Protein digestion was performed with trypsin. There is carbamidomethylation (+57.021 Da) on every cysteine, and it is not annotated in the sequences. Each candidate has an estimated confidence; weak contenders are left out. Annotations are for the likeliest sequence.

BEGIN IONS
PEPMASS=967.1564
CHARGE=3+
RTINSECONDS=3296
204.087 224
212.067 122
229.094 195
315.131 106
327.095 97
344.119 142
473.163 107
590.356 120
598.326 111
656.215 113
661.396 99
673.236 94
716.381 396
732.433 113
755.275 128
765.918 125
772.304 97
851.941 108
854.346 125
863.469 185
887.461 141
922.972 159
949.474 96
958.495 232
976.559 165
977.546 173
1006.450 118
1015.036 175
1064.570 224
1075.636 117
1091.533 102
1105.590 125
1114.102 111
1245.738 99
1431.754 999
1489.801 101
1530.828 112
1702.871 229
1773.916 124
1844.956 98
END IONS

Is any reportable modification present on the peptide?
Negative.

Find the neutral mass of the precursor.
By the relation M = (m/z − 1.00728) × 3, M is 2898.447 Da.

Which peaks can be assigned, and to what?
ion	m/z
y5	590.36
y6	661.40
y7	732.43
y8	863.47
y9	976.56
y10	1105.59
y13	1431.75
y13(2+)	716.38
y14	1530.83
y14(2+)	765.92
y16	1702.87
y16(2+)	851.94
y17	1773.92
y17(2+)	887.46
y18	1844.96
y18(2+)	922.97
y19(2+)	958.50
y20(2+)	1015.04
y21(2+)	1064.57
y22(2+)	1114.10
b2	229.09
b3	344.12
b4	473.16
b6	673.24
b7	772.30
y19-H2O(2+)	949.47
b2-NH3	212.07
b3-NH3	327.10
b6-NH3	656.22
b7-NH3	755.28
b8-NH3	854.35
internal AAGD	315.13

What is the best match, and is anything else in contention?
NNDEAEVVLAAAGDVPTQEIMAASDKLK - probable, 90%